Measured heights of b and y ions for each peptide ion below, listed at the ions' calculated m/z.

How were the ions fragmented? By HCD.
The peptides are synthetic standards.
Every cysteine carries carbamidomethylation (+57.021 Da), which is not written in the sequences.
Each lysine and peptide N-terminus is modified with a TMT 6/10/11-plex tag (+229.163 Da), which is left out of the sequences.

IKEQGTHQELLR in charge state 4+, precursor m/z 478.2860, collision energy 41
[
pic 175.12 / 87 (y1)
pic 288.20 / 23 (y2)
pic 343.25 / 17 (b1)
pic 350.76 / 26 (b2^2+)
pic 398.23 / 17 (y6^2+)
pic 401.29 / 68 (y3)
pic 415.28 / 57 (b3^2+)
pic 418.25 / 9 (b7^3+)
pic 460.94 / 13 (b8^3+)
pic 479.31 / 64 (b4^2+)
pic 503.95 / 9 (b9^3+)
pic 507.82 / 92 (b5^2+)
pic 530.33 / 72 (y4)
pic 558.34 / 68 (b6^2+)
pic 579.34 / 4 (b11^3+)
pic 626.87 / 19 (b7^2+)
pic 658.39 / 100 (y5)
pic 700.51 / 2 (b2)
pic 755.42 / 4 (b9^2+)
pic 784.44 / 2 (y11^2+)
pic 795.45 / 21 (y6)
pic 896.49 / 6 (y7)
pic 953.52 / 9 (y8)
pic 1014.63 / 4 (b5)
pic 1081.57 / 4 (y9)
pic 1115.68 / 4 (b6)
pic 1210.62 / 2 (y10)
]

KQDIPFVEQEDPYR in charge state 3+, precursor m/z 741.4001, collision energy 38
[
pic 175.12 / 13 (y1)
pic 294.22 / 1 (b1^2+)
pic 358.25 / 3 (b2^2+)
pic 415.76 / 100 (b3^2+)
pic 435.24 / 68 (y3)
pic 472.30 / 13 (b4^2+)
pic 520.83 / 6 (b5^2+)
pic 550.26 / 3 (y4)
pic 587.43 / 2 (b1)
pic 594.36 / 11 (b6^2+)
pic 643.90 / 4 (b7^2+)
pic 708.42 / 2 (b8^2+)
pic 772.45 / 1 (b9^2+)
pic 807.36 / 3 (y6)
pic 830.51 / 16 (b3)
pic 894.48 / 2 (b11^2+)
pic 936.41 / 3 (y7)
pic 943.60 / 3 (b4)
pic 1035.47 / 2 (y8)
pic 1182.54 / 2 (y9)
pic 1279.60 / 5 (y10)
]

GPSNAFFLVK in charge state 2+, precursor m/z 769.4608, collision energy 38
[
pic 287.19 / 43 (b1)
pic 376.28 / 100 (y1)
pic 384.24 / 3 (b2)
pic 471.28 / 12 (b3)
pic 475.34 / 50 (y2)
pic 585.32 / 39 (b4)
pic 588.43 / 35 (y3)
pic 626.37 / 2 (y9^2+)
pic 656.36 / 41 (b5)
pic 735.50 / 34 (y4)
pic 803.42 / 49 (b6)
pic 882.57 / 22 (y5)
pic 950.49 / 47 (b7)
pic 953.60 / 12 (y6)
pic 1063.58 / 40 (b8)
pic 1067.65 / 4 (y7)
pic 1154.68 / 3 (y8)
pic 1162.65 / 23 (b9)
pic 1251.73 / 9 (y9)
]